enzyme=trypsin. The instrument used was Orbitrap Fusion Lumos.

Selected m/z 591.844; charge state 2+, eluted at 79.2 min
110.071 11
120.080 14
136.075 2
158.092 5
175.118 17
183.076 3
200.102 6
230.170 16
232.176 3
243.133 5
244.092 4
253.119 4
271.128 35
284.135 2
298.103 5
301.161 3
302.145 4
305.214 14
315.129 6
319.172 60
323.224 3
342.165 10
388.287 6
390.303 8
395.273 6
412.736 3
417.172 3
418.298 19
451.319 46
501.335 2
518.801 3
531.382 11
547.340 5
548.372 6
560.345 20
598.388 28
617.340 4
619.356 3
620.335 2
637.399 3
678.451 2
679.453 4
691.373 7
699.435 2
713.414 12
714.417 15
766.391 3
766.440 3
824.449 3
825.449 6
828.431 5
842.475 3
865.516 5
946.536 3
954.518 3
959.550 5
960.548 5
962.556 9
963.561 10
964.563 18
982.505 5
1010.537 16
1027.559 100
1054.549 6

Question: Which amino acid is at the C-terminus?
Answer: R, that is, arginine.

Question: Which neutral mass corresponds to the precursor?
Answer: 1181.673 Da, i.e. (m/z − 1.00728) × 2.

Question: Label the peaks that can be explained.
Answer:
175.118 → y1 +R
319.172 → y3 +GS
253.119 → y5++ +AD
418.298 → b1 +(tmtpro)-L
531.382 → b2 +I
678.451 → b3 +F
158.092 → y1-NH3
301.161 → y3-H2O
302.145 → y3-NH3
417.172 → y4-NH3
390.303 → a1
244.092 → internal ADG
120.080 → F immonium
305.214 → tag ion

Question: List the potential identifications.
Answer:
* (tmtpro)-LIFADGSR	95%

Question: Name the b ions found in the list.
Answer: b1, b2 and b3.

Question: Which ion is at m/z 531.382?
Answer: m/z 531.382 = b2; the first 2 residues (LI), charge 1+.

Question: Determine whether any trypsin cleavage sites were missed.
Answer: No.

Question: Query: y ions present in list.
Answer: y1, y3 and y5.